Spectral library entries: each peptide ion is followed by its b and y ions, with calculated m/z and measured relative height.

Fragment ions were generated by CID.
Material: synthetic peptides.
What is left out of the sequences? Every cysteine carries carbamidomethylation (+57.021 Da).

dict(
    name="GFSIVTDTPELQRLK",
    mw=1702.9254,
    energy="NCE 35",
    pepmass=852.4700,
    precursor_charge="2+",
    mzs=[260.20,292.13,405.21,416.30,442.27,492.80,504.28,544.36,550.31,600.83,605.33,650.37,657.44,706.91,720.36,722.88,750.43,779.42,786.48,821.40,823.96,883.54,984.58,1047.50,1099.61,1160.58,1200.66,1288.64,1299.73,1412.81,1444.74,1557.83],
    intensities=[20,50,30,70,20,70,50,90,10,30,60,140,150,70,120,40,170,40,40,250,40,549,999,120,310,30,549,30,240,20,50,40],
    label=["y2","b3","b4","y3","y7²⁺","y8²⁺","b5","y4","y9²⁺","y10²⁺","b6","y11²⁺","y5","y12²⁺","b7","b13²⁺","y13²⁺","b14²⁺","y6","b8","y14²⁺","y7","y8","b10","y9","b11","y10","b12","y11","y12","b13","b14"]
)

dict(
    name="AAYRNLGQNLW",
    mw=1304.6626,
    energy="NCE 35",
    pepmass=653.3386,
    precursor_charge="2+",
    mzs=[205.10,318.18,432.22,462.25,494.75,551.29,560.28,576.29,582.30,617.30,689.37,730.39,746.39,844.43,874.45,988.50,1000.53,1101.58],
    intensities=[50,50,40,30,220,999,20,40,30,60,150,20,40,20,150,90,10,170],
    label=["y1","y2","y3","b4","b9²⁺","b10²⁺","y4","b5","y9²⁺","y5","b6","y6","b7","y7","b8","b9","y8","b10"]
)

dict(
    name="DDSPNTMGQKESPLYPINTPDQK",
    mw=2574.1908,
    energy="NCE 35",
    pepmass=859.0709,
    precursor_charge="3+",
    mzs=[275.17,456.74,487.25,529.19,537.73,538.27,588.30,602.25,630.24,643.34,645.77,686.86,694.29,702.34,750.84,751.38,761.28,815.43,818.30,832.37,879.46,880.89,907.97,912.48,937.44,946.36,973.49,994.46,1024.01,1044.98,1075.54,1081.03,1129.56,1151.02,1173.08,1188.63,1203.49,1215.05,1285.68,1290.53,1372.71,1500.66,1501.75,1663.73],
    intensities=[30,120,60,10,10,70,40,20,20,200,60,30,50,80,110,100,60,150,80,869,20,20,130,999,40,20,60,10,30,90,170,10,50,30,10,30,30,10,70,110,20,50,30,60],
    label=["y2","y8²⁺","y4","b5","b10²⁺","y9²⁺","y5","b11²⁺","b6","y11²⁺","b12²⁺","y12²⁺","b13²⁺","y6","b14²⁺","y13²⁺","b7","y7","b8","b15²⁺","y15²⁺","b16²⁺","y16²⁺","y8","b17²⁺","b9","y17²⁺","b18²⁺","y18²⁺","b19²⁺","y9","y19²⁺","y20²⁺","b21²⁺","y21²⁺","y10","b11","b22²⁺","y11","b12","y12","b14","y13","b15"]
)

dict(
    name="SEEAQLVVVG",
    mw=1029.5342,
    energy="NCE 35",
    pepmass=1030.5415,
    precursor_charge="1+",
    mzs=[545.22,658.30,757.37,856.44,943.51,955.51],
    intensities=[10,40,220,529,20,999],
    label=["b5","b6","b7","b8","y9","b9"]
)

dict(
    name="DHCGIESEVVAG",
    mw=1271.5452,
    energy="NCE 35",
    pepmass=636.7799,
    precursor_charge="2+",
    mzs=[246.14,464.68,514.21,561.29,563.75,583.23,599.26,690.33,712.27,928.35,1027.41,1126.48],
    intensities=[20,10,240,10,759,20,999,10,20,30,190,100],
    label=["y3","b8²⁺","b9²⁺","y6","b10²⁺","b5","b11²⁺","y7","b6","b8","b9","b10"]
)

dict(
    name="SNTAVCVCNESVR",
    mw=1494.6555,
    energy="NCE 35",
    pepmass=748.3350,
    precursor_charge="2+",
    mzs=[274.19,303.13,361.22,374.17,473.24,490.26,512.22,561.76,597.27,604.30,633.27,647.80,704.82,732.33,764.34,863.40,892.37,1006.41,1023.43,1122.50,1135.45,1193.54,1222.48,1294.59,1321.55],
    intensities=[20,40,100,70,170,70,30,30,20,130,50,190,20,90,480,250,20,50,999,320,50,100,20,20,40],
    label=["y2","b3","y3","b4","b5","y4","y8²⁺","y9²⁺","y10²⁺","y5","b6","y11²⁺","y12²⁺","b7","y6","y7","b8","b9","y8","y9","b10","y10","b11","y11","b12"]
)

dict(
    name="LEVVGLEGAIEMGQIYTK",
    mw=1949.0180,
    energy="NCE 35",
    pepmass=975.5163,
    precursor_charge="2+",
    mzs=[342.20,411.22,441.27,498.29,524.31,541.78,605.81,611.38,652.37,670.33,709.39,726.87,740.42,755.38,797.44,804.92,840.43,854.45,868.48,918.97,969.47,981.56,1082.56,1110.60,1153.59,1210.61,1241.64,1298.67,1339.66,1426.72,1452.74,1509.76,1539.81,1608.83,1702.87,1803.92],
    intensities=[140,500,100,100,310,40,20,190,250,40,929,20,440,90,170,370,729,180,539,70,190,80,739,350,250,999,380,200,569,220,100,380,350,80,150,40],
    label=["b3","y3","b4","b5","y4","y9²⁺","y11²⁺","b6","y5","y12²⁺","y6","y13²⁺","b7","y14²⁺","b8","y15²⁺","y7","y16²⁺","b9","y17²⁺","y8","b10","y9","b11","y10","y11","b12","b13","y12","b14","y13","y14","b15","y15","b16","b17"]
)

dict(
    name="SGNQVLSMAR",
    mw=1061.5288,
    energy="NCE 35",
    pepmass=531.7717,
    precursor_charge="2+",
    mzs=[175.12,246.16,259.10,377.20,387.16,402.72,459.74,464.23,486.23,488.26,577.31,599.31,676.38,686.35,804.44,817.39,888.42,918.48],
    intensities=[60,110,40,170,150,30,220,649,440,60,999,240,430,70,120,50,70,10],
    label=["y1","y2","b3","y3","b4","y7²⁺","y8²⁺","y4","b5","y9²⁺","y5","b6","y6","b7","y7","b8","b9","y8"]
)

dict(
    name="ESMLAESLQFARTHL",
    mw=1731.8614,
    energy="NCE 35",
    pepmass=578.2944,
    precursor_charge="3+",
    mzs=[217.08,299.18,348.12,372.71,436.74,461.21,493.28,526.31,532.24,536.80,597.35,601.32,636.84,661.29,682.34,693.38,744.42,758.90,801.39,802.42],
    intensities=[10,10,20,30,40,20,90,30,50,470,10,789,999,20,10,170,40,110,70,30],
    label=["b2","y5²⁺","b3","y6²⁺","y7²⁺","b4","y8²⁺","y4","b5","y9²⁺","y5","y10²⁺","y11²⁺","b6","b12²⁺","y12²⁺","y6","y13²⁺","b14²⁺","y14²⁺"]
)

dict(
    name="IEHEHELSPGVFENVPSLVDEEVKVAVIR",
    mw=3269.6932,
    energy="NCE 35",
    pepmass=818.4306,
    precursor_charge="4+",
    mzs=[488.23,518.63,565.27,614.80,681.71,685.47,688.34,714.73,728.92,743.70,752.86,766.09,775.34,777.45,795.10,809.88,826.98,859.41,875.81,884.00,888.42,948.53,975.45,1010.20,1022.06,1071.59,1129.53,1148.63,1228.60],
    intensities=[10,20,40,160,40,10,90,10,10,20,150,200,10,999,50,60,10,509,10,190,40,130,80,10,180,10,10,20,50],
    label=["b8²⁺","y14³⁺","b10²⁺","b11²⁺","y18³⁺","y6","b12²⁺","y19³⁺","y13²⁺","b20³⁺","b13²⁺","y21³⁺","b6","y14²⁺","y22³⁺","b14²⁺","y15²⁺","b15²⁺","y24³⁺","y16²⁺","b7","y17²⁺","b8","y27³⁺","y18²⁺","y19²⁺","b10","y21²⁺","b11"]
)